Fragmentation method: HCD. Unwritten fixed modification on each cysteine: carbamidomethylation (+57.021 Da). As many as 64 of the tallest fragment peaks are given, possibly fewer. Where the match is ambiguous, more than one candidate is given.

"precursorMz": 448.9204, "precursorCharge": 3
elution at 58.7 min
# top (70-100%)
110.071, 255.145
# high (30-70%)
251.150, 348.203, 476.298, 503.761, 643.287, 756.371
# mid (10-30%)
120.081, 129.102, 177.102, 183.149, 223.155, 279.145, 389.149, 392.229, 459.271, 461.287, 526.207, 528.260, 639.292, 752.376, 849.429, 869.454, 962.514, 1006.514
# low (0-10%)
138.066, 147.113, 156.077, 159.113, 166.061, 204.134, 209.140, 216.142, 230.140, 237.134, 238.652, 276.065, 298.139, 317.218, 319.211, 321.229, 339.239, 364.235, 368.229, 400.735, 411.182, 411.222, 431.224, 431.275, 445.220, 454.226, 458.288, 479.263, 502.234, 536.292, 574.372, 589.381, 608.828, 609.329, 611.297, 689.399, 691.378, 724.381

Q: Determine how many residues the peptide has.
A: Length: 11 residues.

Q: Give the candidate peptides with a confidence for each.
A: KPLHLLDCIHV
Confidence: 99%

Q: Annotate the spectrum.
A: y2+ +HV at 255.145, y3+ +I at 368.229, y4+ +C at 528.260, y5+ +D at 643.287, y6+ +L at 756.371, y7+ +L at 869.454, y8+ +H at 1006.514, y8++ at 503.761, y10++ +PL at 608.828, b3+ +KPL at 339.239, b4+ +H at 476.298, b4++ at 238.652, b5+ +L at 589.381, y2-H2O+ at 237.134, b3-H2O+ at 321.229, b4-H2O+ at 458.288, b4-NH3+ at 459.271, b4-NH3++ at 230.140, b7-NH3++ at 400.735, int(LH-CO) at 223.155, int(LH) at 251.150, int(DC) at 276.065, int(PLH) at 348.203, int(LHL) at 364.235, int(LDC) at 389.149, int(CIH) at 411.182, int(PLHL) at 461.287, int(HLLD) at 479.263, int(LLDC) at 502.234, int(DCIH) at 526.207, int(PLHLL) at 574.372, int(PLHLLD) at 689.399, imm(H) at 110.071, y10++ isotope at 609.329

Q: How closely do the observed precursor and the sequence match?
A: Theoretical m/z 448.9201; mass error +0.7 ppm.

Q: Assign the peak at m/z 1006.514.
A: The ion at m/z 1006.514 is y8+, corresponding to the last 8 residues (HLLDCIHV), charge 1+.

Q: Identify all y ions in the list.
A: y2, y3, y4, y5, y6, y7, y8 and y10.